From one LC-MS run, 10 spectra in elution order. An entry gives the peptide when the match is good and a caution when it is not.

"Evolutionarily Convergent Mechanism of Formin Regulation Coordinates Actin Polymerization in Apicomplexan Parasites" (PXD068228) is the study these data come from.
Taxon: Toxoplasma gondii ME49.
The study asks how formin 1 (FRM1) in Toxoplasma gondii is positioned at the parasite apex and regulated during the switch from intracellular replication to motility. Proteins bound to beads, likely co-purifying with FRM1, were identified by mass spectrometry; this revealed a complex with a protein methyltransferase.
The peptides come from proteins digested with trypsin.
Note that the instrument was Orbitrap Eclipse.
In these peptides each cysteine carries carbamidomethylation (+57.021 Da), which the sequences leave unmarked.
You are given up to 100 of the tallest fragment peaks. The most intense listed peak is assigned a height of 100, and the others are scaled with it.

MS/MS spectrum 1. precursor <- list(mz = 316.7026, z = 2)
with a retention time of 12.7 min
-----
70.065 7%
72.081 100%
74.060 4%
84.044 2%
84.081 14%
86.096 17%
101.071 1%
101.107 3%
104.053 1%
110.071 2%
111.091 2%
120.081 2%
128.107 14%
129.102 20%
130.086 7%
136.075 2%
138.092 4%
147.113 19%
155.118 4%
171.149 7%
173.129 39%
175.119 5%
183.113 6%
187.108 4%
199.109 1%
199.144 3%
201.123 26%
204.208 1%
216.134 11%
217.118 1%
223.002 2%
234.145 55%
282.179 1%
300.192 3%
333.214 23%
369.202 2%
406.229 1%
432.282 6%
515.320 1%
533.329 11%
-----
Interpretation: unassigned

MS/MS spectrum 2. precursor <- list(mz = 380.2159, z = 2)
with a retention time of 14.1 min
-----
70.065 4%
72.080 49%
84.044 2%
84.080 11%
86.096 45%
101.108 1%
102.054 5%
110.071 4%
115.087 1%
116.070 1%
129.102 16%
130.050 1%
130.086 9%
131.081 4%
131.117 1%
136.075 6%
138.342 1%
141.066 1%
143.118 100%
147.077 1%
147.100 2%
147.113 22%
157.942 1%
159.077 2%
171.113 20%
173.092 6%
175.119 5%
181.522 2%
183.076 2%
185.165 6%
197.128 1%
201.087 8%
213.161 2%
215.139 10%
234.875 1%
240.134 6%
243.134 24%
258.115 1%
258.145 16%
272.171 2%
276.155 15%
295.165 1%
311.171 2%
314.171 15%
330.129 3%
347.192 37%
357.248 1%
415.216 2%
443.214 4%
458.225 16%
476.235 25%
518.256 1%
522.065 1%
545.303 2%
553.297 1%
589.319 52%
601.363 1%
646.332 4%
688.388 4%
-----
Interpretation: AVLAEEK [80%]
Fragment annotation: 147.11 [y1] | 276.16 [y2] | 476.24 [y4] | 589.32 [y5] | 295.17 [y5²⁺] | 688.39 [y6] | 171.11 [b2] | 129.10 [y1-H2O] | 130.09 [y1-NH3] | 258.15 [y2-H2O] | 458.23 [y4-H2O] | 143.12 [a2] | 173.09 [int AE-CO] | 183.08 [int AE-H2O] | 185.17 [int VL-CO] | 201.09 [int AE] | 213.16 [int VL] | 314.17 [int LAE] | 330.13 [int AEE] | 443.21 [int LAEE] | 72.08 [immonium V] | 84.04 [immonium E-H2O] | 84.08 [immonium K-NH3] | 86.10 [immonium L/I] | 101.11 [immonium K] | 102.05 [immonium E]

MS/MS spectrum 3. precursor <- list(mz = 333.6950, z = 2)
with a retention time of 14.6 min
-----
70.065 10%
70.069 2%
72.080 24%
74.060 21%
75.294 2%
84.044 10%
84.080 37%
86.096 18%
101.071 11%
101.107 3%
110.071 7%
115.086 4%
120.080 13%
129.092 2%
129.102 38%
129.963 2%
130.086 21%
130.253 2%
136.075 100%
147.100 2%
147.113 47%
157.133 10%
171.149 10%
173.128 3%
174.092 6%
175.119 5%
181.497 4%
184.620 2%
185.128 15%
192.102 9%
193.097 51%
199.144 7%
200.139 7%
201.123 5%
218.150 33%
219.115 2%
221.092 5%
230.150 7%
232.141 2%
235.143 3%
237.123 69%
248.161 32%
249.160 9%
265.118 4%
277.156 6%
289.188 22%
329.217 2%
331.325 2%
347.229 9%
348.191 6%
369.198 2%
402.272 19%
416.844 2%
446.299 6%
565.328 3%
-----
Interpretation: unassigned

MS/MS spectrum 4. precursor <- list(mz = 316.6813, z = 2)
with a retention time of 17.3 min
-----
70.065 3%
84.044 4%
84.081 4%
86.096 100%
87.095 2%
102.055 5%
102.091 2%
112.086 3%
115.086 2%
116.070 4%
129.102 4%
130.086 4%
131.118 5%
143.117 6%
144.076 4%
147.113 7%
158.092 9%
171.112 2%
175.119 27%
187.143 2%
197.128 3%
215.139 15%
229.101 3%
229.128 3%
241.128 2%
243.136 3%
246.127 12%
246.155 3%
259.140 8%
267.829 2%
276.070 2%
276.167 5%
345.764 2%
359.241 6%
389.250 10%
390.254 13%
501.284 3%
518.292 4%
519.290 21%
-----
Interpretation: unassigned

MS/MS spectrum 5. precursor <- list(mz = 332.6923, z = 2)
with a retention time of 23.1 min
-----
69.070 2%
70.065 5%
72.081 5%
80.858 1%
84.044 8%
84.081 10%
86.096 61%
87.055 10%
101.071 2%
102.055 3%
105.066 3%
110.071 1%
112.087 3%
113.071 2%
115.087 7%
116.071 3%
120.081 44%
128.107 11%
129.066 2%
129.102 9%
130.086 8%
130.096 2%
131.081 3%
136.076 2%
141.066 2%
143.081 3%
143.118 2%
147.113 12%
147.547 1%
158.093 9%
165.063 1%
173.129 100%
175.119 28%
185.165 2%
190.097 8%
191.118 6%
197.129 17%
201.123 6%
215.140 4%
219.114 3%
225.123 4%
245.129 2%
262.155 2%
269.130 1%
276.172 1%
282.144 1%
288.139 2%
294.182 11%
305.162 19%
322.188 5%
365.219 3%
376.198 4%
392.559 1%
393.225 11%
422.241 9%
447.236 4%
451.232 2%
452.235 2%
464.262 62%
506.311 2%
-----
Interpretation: unknown

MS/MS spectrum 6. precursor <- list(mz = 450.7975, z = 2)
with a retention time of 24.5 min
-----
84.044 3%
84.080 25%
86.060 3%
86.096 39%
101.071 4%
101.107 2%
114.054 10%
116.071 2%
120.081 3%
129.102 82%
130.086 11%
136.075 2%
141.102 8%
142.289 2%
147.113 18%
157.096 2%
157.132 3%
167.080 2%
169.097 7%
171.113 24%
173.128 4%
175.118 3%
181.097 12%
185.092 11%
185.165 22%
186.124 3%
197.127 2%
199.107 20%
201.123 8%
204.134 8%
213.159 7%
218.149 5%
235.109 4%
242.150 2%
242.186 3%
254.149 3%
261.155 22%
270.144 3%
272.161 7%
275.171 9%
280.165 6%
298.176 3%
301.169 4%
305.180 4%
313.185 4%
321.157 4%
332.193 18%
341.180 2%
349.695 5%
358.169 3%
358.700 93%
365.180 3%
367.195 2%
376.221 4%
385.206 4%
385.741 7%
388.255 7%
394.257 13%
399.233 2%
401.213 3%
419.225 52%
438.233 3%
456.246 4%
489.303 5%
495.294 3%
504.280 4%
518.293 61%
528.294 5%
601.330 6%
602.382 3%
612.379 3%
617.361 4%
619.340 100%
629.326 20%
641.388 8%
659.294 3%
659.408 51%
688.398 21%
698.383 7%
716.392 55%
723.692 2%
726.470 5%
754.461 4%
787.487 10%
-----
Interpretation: LKGLTLGAK [99%]
Mass error: +0.0 ppm
Share of listed intensity explained: 28%
Residues whose order the peaks leave open: none
Fragment annotation: 147.11 [y1] | 218.15 [y2] | 275.17 [y3] | 388.26 [y4] | 489.30 [y5] | 602.38 [y6] | 659.41 [y7] | 394.26 [y8²⁺] | 242.19 [b2] | 129.10 [y1-H2O] | 130.09 [y1-NH3] | 201.12 [y2-NH3] | 385.74 [y8-NH3²⁺] | 84.08 [immonium K-NH3] | 86.10 [immonium L/I] | 101.11 [immonium K]
Probable second peptide in the scan: LVAIQASAK/2 at m/z 450.78, with 213.16 [b2] | 305.18 [y3] | 376.22 [y4] | 504.28 [y5] | 617.36 [y6] | 688.40 [y7]

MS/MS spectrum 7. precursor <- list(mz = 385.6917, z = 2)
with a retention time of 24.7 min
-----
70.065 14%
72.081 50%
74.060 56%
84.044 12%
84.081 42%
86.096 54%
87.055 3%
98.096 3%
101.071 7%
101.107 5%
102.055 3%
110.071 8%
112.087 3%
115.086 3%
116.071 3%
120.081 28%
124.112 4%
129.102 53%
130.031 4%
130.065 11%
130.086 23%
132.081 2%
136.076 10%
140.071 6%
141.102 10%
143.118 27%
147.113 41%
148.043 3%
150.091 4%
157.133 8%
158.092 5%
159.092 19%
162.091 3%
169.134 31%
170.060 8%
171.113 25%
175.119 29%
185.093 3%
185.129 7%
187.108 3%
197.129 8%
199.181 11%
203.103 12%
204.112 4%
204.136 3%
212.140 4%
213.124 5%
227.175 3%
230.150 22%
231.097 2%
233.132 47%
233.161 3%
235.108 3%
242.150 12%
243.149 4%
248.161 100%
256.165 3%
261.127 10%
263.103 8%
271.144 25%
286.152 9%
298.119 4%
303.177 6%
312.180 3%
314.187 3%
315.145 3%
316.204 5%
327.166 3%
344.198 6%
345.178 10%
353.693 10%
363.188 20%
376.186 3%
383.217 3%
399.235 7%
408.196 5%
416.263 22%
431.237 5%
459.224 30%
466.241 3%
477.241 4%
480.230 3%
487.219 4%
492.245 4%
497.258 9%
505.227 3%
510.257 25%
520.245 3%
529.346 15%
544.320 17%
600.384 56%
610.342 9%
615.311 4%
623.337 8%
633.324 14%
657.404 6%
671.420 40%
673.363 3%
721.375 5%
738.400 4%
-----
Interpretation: no peptide assigned

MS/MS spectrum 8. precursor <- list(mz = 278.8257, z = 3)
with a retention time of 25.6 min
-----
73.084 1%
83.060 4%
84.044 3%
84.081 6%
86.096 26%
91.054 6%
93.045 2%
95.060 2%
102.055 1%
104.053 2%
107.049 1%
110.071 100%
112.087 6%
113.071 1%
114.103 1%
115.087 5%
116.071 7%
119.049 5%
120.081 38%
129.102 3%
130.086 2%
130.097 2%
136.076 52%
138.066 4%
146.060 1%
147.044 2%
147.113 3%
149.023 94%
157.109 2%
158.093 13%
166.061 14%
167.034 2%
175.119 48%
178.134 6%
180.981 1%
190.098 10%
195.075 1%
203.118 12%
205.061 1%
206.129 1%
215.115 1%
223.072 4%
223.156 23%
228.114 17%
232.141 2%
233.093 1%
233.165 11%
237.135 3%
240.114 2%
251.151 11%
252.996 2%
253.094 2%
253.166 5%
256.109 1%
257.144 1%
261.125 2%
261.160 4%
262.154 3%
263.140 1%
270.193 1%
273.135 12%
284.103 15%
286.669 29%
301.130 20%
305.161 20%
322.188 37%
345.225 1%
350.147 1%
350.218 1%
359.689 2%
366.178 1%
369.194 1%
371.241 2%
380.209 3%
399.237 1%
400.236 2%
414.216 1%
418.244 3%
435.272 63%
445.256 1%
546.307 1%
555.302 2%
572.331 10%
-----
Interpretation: unknown

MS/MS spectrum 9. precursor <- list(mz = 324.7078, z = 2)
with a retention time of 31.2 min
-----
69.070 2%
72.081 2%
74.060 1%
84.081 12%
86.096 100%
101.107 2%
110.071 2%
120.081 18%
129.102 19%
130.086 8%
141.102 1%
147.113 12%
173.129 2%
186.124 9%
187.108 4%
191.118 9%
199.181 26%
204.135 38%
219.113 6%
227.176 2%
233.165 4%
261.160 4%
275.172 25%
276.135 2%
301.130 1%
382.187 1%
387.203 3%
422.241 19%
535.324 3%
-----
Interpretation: not identified

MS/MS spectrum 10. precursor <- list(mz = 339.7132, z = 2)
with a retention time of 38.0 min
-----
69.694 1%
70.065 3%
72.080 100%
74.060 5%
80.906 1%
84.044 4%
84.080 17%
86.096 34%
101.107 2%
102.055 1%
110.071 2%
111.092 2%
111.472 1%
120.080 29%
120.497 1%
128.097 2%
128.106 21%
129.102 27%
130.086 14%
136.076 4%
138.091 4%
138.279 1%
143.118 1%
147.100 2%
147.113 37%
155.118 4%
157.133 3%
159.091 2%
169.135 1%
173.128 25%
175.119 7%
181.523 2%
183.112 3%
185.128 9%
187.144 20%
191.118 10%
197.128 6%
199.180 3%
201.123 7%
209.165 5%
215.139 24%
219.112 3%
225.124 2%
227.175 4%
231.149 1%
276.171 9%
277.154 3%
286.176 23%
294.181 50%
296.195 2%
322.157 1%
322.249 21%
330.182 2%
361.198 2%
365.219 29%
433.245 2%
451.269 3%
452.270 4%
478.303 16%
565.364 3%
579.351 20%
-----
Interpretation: no reliable match